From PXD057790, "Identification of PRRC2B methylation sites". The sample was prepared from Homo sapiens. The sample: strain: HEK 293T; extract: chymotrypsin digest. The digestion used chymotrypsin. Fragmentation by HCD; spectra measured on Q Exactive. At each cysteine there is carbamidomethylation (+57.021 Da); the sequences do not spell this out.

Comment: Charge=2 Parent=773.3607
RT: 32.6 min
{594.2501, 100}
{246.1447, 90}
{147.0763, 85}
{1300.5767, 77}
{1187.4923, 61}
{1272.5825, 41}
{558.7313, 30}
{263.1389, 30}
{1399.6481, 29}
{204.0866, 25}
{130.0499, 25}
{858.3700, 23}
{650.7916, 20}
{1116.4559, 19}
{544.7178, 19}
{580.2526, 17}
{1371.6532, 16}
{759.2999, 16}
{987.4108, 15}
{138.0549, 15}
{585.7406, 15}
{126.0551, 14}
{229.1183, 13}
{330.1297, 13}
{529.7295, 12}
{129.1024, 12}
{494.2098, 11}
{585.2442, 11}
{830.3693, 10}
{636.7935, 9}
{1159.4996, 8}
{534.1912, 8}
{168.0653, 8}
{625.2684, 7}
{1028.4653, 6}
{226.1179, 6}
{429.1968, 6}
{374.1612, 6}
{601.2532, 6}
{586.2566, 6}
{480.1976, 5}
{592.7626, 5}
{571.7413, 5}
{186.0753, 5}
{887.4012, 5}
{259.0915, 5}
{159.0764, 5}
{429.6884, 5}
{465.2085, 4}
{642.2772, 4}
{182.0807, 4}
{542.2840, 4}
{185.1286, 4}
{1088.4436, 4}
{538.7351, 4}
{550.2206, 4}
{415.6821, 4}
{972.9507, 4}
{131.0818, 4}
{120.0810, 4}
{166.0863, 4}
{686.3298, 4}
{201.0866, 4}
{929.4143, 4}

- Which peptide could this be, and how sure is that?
  - GCRCPQVEEAIVQ (confidence 0.99)

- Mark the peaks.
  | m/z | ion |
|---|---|
| 594.2501 | b10^2 |
| 246.1447 | y2 |
| 147.0763 | y1 |
| 1300.5767 | b11 |
| 1187.4923 | b10 |
| 1272.5825 | a11 |
| 558.7313 | b9^2 |
| 1399.6481 | b12 |
| 130.0499 | y1-NH3 |
| 858.3700 | b7 |
| 650.7916 | b11^2 |
| 1116.4559 | b9 |
| 1371.6532 | a12 |
| 759.2999 | b6 |
| 987.4108 | b8 |
| 585.7406 | b10-NH3^2 |
| 229.1183 | y2-NH3 |
| 330.1297 | internal EEA |
| 494.2098 | b8^2 |
| 585.2442 | b10-H2O^2 |
| 1159.4996 | a10 |
| 534.1912 | b4 |
| 226.1179 | internal PQ |
| 429.1968 | internal VEEA |
| 374.1612 | b3 |
| 259.0915 | internal EE |
| 429.6884 | b7^2 |
| 642.2772 | b11-NH3^2 |
| 542.2840 | y5-NH3 |
| 185.1286 | internal AI |
| 550.2206 | b9-NH3^2 |
| 201.0866 | internal EA |